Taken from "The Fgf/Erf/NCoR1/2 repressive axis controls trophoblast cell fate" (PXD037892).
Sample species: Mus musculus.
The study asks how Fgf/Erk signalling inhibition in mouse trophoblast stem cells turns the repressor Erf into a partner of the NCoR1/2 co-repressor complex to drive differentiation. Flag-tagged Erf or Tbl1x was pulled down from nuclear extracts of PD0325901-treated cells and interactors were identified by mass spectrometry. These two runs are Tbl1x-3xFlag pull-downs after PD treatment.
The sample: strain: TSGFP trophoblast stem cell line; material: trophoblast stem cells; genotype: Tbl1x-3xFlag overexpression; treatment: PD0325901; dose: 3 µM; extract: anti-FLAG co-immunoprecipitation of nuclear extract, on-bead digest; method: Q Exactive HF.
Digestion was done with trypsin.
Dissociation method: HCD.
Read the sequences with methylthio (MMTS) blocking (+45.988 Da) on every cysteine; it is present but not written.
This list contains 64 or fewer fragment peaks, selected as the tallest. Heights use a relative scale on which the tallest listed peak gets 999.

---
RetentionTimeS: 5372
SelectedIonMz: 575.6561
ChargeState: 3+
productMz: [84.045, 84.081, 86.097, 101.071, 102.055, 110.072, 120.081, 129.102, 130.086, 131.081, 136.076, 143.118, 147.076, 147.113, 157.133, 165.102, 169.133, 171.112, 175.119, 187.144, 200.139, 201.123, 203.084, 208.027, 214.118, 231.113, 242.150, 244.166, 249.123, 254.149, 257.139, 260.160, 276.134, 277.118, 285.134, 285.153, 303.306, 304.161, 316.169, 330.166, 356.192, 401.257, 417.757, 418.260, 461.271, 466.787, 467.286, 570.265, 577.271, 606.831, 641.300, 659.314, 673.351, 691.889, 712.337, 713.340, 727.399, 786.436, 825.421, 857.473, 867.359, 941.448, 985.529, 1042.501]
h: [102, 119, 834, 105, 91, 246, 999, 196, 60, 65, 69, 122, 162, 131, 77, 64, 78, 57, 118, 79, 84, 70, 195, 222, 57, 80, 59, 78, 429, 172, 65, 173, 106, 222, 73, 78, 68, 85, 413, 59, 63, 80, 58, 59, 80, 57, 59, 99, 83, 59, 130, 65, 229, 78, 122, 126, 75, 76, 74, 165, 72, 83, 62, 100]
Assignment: GTLAAVNIQALPDKGEK
Estimated probability: 99%
Formula: C75H129N21O25
Matched intensity: 34%
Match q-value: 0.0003
From protein: Transcription termination factor 2 (Ttf2, Q5NC05)
Location: 402-418
Species: Mus musculus
Neutral mass: 1723.946 Da
Stretches of unproven order: G1-L3, A5-V6, N7-I8, P12-D13, K14-E16
Interpreted peaks: y1 147.113, y4 461.271, y6 673.351, y7 786.436, y8 857.473, y9 985.529, y11++ 606.831, y13++ 691.889, y14++ 727.399, y1-H2O 129.102, y1-NH3 130.086, b3-H2O 254.149, a2 131.081, a3 244.166, internal AAV 242.150, internal AVN 285.153, internal NIQ 356.192, E-H2O immonium 84.045, K-NH3 immonium 84.081, L/I immonium 86.097, Q immonium 101.071, E immonium 102.055
Probably co-isolated: FEEFQTDLAAHEER (3+), giving y1 175.119, b2 277.118, y2 304.161, y4 570.265, y5 641.300, y6 712.337, y7 825.421